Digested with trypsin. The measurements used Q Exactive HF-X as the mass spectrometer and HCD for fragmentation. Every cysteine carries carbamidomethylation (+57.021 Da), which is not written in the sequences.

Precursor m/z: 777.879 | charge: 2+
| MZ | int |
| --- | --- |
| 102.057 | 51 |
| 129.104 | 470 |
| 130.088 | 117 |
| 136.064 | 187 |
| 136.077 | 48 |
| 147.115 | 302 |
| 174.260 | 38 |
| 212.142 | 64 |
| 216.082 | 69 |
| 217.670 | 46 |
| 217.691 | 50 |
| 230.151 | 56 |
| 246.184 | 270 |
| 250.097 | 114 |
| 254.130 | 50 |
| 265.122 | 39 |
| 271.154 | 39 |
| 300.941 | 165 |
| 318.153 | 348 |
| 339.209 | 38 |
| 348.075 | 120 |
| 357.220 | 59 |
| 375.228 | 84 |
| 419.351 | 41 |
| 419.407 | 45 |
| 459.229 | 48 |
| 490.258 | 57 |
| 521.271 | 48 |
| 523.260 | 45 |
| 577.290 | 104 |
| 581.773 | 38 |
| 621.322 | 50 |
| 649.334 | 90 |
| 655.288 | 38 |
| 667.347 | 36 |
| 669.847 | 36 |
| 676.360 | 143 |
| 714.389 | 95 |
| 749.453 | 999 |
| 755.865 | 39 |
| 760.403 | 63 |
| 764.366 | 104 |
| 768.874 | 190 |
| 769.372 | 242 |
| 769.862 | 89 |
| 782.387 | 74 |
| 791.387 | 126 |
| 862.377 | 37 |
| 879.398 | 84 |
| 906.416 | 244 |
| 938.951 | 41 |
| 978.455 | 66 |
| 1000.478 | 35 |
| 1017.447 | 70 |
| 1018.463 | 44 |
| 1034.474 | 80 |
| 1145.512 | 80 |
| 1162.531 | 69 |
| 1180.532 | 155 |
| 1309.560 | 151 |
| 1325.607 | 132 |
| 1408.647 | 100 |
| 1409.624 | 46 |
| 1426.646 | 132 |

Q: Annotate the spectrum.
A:
ion	m/z
y1 +K	147.115
y2 +V	246.184
y3 +E	375.228
y4 +D	490.258
y5 +S	577.290
y6 +V	676.360
y7 +D	791.387
y8 +N[+0.9840]	906.416
y9 +Q	1034.474
y10 +Q	1162.531
y10++	581.773
y11 +Y	1325.607
y12 +T	1426.646
b2 +KT	230.151
b4 +YQ	521.271
b5 +Q	649.334
b6 +N[+0.9840]	764.366
b7 +D	879.398
b8 +V	978.455
b10 +SD	1180.532
b11 +E	1309.560
b11++	655.288
b12 +V	1408.647
y1-H2O	129.104
y1-NH3	130.088
y3-H2O	357.220
y9-NH3	1017.447
y10-NH3	1145.512
y12-NH3	1409.624
b2-H2O	212.142
b7-NH3	862.377
prec-H2O++	768.874
prec-NH3++	769.372
int. TY	265.122
imm. E	102.057
imm. Y	136.077

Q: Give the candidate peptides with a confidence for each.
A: KTYQQN[+0.9840]DVSDEVK
Estimated confidence: 0.99

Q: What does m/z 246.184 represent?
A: Ion y2 is the peak at m/z 246.184: the last 2 residues (VK), charge 1+.

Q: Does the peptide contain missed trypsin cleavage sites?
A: 1 in total, after K1.